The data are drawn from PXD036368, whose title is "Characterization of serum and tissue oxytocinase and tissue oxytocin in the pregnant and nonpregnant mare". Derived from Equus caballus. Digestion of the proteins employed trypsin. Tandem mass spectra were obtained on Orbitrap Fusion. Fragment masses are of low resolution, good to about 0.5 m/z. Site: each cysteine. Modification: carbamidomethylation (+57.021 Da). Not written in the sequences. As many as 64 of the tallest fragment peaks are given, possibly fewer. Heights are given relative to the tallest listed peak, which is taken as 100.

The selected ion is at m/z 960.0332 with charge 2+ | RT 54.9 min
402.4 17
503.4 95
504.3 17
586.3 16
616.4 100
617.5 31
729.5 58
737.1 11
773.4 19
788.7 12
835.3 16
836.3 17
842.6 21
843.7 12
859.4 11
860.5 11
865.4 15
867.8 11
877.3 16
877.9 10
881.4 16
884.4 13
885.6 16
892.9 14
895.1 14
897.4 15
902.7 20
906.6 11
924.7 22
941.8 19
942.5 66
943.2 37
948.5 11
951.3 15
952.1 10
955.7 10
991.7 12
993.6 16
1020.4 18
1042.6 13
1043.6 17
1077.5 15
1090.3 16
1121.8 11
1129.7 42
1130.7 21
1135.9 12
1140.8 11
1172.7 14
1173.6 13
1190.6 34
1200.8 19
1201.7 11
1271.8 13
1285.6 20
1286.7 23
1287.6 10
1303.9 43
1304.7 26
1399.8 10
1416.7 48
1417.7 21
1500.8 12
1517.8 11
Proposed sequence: GFTLNDAASSLLIITQVR
Conf.: 99%
Lower-ranked matches: nothing close
Mods: none | Monoisotopic mass: 1918.0524 Da | Precursor neutral mass: 1918.052 Da
Ions assigned: 402.4 is y_3; 503.4 is y_4; 504.3 is y_4 isotope; 616.4 is y_5; 617.5 is y_5 isotope; 729.5 is y_6; 773.4 is b_8-NH3; 842.6 is y_7; 843.7 is y_7 isotope; 859.4 is b_9-H2O; 951.3 is p-H2O++; 955.7 is y_8; 1042.6 is y_9; 1077.5 is b_11; 1129.7 is y_10; 1130.7 is y_10 isotope; 1172.7 is b_12-H2O; 1190.6 is b_12; 1200.8 is y_11; 1201.7 is y_11 isotope; 1271.8 is y_12; 1285.6 is b_13-H2O; 1286.7 is b_13-NH3; 1287.6 is b_13-NH3 isotope; 1303.9 is b_13; 1304.7 is b_13 isotope; 1399.8 is b_14-NH3; 1416.7 is b_14; 1417.7 is b_14 isotope; 1500.8 is y_14; 1517.8 is b_15